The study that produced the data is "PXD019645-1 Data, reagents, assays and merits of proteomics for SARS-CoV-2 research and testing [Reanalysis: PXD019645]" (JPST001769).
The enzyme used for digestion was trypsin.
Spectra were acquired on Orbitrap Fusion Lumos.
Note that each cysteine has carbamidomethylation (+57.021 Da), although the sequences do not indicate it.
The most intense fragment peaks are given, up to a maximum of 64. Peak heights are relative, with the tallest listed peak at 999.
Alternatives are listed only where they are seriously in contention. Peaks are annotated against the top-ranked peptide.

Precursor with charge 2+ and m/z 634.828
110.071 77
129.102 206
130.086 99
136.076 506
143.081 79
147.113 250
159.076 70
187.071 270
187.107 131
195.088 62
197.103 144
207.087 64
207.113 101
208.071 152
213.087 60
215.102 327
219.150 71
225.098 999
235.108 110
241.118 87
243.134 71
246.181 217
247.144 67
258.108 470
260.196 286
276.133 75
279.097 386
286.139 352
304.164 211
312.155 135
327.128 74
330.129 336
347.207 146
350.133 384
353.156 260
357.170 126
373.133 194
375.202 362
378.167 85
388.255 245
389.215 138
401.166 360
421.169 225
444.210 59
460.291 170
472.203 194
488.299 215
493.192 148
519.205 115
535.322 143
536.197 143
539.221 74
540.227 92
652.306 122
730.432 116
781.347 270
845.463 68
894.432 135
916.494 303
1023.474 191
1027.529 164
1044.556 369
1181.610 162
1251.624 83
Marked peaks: 147.113 y1; 246.181 y2; 730.432 y6; 845.463 y7; 916.494 y8; 1044.556 y9; 1181.610 y10; 225.098 b2; 353.156 b3; 539.221 b5; 652.306 b6; 781.347 b7; 894.432 b8; 1023.474 b9; 129.102 y1-H2O; 130.086 y1-NH3; 1027.529 y9-NH3; 207.087 b2-H2O; 197.103 a2; 110.071 immonium H
Proposed peptide: SHQADLELEVK (99%)
Modified residues: none; Formula: C54H89N15O20; Theoretical neutral mass: 1267.6408 Da; Bond coverage: 10 of 10; Precursor neutral mass: 1267.641 Da; Stretches of unproven order: none